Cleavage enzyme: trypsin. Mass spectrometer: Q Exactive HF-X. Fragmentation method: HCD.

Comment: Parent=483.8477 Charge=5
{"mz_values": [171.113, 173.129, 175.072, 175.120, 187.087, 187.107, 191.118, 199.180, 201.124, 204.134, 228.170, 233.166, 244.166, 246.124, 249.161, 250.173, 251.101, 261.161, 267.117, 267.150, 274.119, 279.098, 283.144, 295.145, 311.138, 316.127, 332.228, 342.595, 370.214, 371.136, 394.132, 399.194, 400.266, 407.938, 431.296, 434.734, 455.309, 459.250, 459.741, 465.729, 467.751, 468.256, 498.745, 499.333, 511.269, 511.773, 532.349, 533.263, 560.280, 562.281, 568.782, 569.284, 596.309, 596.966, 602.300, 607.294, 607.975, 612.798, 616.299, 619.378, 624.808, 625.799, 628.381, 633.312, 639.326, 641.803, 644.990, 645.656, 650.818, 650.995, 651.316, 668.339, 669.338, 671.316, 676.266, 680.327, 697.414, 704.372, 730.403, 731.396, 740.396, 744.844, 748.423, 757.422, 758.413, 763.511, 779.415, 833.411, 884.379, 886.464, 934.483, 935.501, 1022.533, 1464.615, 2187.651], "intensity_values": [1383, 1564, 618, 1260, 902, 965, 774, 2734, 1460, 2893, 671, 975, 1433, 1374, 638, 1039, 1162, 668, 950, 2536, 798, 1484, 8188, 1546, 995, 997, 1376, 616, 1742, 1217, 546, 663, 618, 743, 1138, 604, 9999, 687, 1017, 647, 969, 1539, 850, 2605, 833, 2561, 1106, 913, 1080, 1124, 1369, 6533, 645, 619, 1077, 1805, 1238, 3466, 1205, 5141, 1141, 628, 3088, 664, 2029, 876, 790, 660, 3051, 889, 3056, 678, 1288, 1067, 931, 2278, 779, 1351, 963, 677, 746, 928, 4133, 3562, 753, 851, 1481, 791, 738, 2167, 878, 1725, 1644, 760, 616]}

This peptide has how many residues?
20 residues in total.

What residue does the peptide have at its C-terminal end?
That is lysine (K).

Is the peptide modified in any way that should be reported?
Nope.

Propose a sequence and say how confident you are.
GLFFEHDLRGQTQEEEVRPK (near certain, 99%)

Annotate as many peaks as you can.
171.113: b2, 244.166: y2, 250.173: y4²⁺, 370.214: y6-H2O²⁺, 400.266: y3, 434.734: y7-H2O²⁺, 499.333: y4, 562.281: y14³⁺, 607.975: y15³⁺, 628.381: y5, 650.818: b11²⁺, 650.995: y16³⁺, 651.316: b11²⁺ M+1, 740.396: y6-NH3, 757.422: y6, 886.464: y7
Likely co-fragmented peptide: FYDSWESTVKGK [z=3] - 204.134: y2, 311.138: b2, 332.228: y3, 431.296: y4, 532.349: y5, 619.378: y6, 748.423: y7